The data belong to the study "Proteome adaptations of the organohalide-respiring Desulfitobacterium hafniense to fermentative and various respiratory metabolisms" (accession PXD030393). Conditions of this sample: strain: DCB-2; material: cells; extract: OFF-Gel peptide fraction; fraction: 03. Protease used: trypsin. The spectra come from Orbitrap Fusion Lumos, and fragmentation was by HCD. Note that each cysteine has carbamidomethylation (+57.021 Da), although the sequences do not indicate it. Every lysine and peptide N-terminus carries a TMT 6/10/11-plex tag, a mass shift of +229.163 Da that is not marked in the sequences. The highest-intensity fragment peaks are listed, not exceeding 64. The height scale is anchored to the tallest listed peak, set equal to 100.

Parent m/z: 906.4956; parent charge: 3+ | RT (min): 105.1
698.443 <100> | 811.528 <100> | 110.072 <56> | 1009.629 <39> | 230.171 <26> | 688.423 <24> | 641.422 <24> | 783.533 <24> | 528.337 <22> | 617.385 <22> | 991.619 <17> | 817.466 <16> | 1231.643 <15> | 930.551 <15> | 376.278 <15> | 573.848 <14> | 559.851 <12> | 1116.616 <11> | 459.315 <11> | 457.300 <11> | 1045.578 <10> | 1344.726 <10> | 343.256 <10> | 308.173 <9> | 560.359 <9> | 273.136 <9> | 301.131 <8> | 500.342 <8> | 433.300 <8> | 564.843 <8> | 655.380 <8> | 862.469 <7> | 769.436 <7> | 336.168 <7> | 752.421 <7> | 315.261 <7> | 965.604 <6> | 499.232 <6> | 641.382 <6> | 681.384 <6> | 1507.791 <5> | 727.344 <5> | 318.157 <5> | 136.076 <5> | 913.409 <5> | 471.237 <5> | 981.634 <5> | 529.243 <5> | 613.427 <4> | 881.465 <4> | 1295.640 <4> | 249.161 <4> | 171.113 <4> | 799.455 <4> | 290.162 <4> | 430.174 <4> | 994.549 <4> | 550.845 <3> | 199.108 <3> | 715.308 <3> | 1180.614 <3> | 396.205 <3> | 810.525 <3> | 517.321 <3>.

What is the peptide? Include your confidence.
INALGIPTHYIDADLEAGTM(+15.99)K
Conf.: firm

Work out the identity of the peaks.
b(5) = 698.44 | b(6) = 811.53 | immonium H = 110.07 | b(8) = 1009.63 | intact tag = 230.17 | y(5)-CH4SO = 688.42 | b(4) = 641.42 | a(6) = 783.53 | b(3) = 528.34 | y(4)-CH4SO = 617.39 | b(8)-H2O = 991.62 | y(6)-CH4SO = 817.47 | y(10)-CH4SO = 1231.64 | y(7)-CH4SO = 930.55 | y(1) = 376.28 | b(9) 2+ = 573.85 | y(9)-CH4SO = 1116.62 | y(2)-CH4SO = 459.32 | b(2) = 457.30 | y(8)-CH4SO = 1045.58 | y(11)-CH4SO = 1344.73 | b(1) = 343.26 | y(3)-CH4SO = 560.36 | int(HY-CO) = 273.14 | int(HY) = 301.13 | a(3) = 500.34 | b(9)-H2O 2+ = 564.84 | b(10) 2+ = 655.38 | b(14) 2+ = 862.47 | b(12) 2+ = 769.44 | int(PTH) = 336.17 | y(5) = 752.42 | a(1) = 315.26 | int(PTHY) = 499.23 | y(4) = 681.38 | y(12)-CH4SO = 1507.79 | int(PTHYID) = 727.34 | int(PTH-H2O) = 318.16 | immonium Y = 136.08 | a(8) = 981.63 | int(HYID) = 529.24 | a(4) = 613.43 | y(6) = 881.47 | y(10) = 1295.64 | int(LG) = 171.11 | y(7) = 994.55 | int(PT) = 199.11 | y(9) = 1180.61

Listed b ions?
b1, b2, b3, b4, b5, b6, b8, b9, b10, b12 and b14.

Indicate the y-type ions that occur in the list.
y1, y4, y5, y6, y7, y9 and y10.

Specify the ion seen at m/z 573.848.
The peak at m/z 573.848 is b(9) 2+: the first 9 residues (INALGIPTH), charge 2+.

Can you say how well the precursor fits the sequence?
Theory gives m/z 906.4910; the error is then +5.1 ppm.